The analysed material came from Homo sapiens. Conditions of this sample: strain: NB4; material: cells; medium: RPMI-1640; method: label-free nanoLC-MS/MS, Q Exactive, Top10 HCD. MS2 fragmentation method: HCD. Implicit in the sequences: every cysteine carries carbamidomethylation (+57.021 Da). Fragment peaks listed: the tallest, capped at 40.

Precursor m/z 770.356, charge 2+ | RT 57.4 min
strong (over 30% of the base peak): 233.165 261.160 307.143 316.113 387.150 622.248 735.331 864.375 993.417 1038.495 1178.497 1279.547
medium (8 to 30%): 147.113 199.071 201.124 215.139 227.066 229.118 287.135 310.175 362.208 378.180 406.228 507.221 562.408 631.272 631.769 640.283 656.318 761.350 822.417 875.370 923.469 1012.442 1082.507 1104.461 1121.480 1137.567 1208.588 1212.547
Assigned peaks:
147.11: y1
307.14: y2
378.18: y3
507.22: y4
622.25: y5
735.33: y6
864.38: y7
993.42: y8
1121.48: y9
1178.50: y10
1279.55: y11
640.28: y11++
261.16: b2
362.21: b3
631.27: y11-H2O++
631.77: y11-NH3++
233.17: a2
761.35: precursor-H2O++
201.12: internal ID-CO
215.14: internal LT
229.12: internal ID
287.14: internal TGQ
316.11: internal DEA
387.15: internal QEE
Proposed sequence: FLTGQEEIDEACK
Confidence in the match: near certain
Mods: only the fixed ones; Theoretical neutral mass: 1538.6923 Da; Explained intensity: 78%; Bond coverage: 11 of 12; Measured neutral mass: 1538.697 Da